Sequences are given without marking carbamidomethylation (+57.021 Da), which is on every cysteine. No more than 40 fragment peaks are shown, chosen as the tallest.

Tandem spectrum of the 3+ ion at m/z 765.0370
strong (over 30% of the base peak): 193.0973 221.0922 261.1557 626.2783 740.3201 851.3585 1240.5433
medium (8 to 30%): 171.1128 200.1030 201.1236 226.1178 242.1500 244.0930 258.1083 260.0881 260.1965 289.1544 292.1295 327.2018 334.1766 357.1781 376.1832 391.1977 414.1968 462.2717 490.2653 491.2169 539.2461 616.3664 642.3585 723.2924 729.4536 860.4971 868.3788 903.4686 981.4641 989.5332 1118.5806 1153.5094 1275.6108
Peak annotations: 260.1965: y2+ +LK, 616.3664: y5+ +QEV, 729.4536: y6+ +I, 860.4971: y7+ +M, 989.5332: y8+ +E, 1118.5806: y9+ +E, 292.1295: b2+ +YQ, 491.2169: b4+ +AQ
Rank 1: YQAQIEQDAQEEMIQEVLK (confidence 0.90)
Formula: C98H157N25O36S | Calculated monoisotopic mass: 2292.0944 Da | Cleavages seen: 8 of 18 | Protein match: Trigger factor (tig, P56420) | Protein positions: 58-76 | Measured neutral mass: 2292.089 Da

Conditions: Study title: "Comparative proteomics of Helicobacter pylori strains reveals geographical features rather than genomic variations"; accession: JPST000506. Sample details: organism: Helicobacter pylori. Digestion: trypsin.